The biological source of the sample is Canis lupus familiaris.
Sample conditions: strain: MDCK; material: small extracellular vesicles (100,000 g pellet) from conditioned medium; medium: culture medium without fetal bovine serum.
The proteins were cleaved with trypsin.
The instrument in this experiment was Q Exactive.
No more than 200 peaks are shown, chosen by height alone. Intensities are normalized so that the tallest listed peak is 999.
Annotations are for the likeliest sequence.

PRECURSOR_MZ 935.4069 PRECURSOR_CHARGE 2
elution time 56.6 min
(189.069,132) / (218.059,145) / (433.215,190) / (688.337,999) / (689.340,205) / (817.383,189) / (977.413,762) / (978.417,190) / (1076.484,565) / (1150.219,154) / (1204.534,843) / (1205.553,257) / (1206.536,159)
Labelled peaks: 433.22 y5 | 688.34 y8 | 817.38 y9 | 977.41 y10 | 1076.48 y11 | 1204.53 y13 | 189.07 b2 | 218.06 int(C[Carbamidomethyl]G) | 689.34 y8 isotope | 978.42 y10 isotope
Assignment: GMLC[Carbamidomethyl]GFGAVC[Carbamidomethyl]EPSAGGSGR (0.90)
PTMs: carbamidomethylation on C4 and carbamidomethylation on C10 | Calculated mass: 1868.7968 Da | Intensity explained: 88% | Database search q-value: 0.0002